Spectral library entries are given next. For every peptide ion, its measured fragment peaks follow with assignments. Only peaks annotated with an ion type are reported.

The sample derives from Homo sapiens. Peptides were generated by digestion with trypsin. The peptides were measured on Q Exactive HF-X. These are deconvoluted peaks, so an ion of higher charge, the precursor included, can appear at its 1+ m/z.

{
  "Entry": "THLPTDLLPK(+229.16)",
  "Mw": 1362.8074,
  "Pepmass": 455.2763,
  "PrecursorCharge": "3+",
  "mz_values": [110.071,230.170,237.168,239.114,352.198,376.275,473.328,665.324,778.410],
  "intensity_values": [67,100,26,38,39,81,85,7,2],
  "annotation": ["imm H","intact tag","y2++","b2","b3","y1","y2","b6","b7"]
}
P(correct): 0.99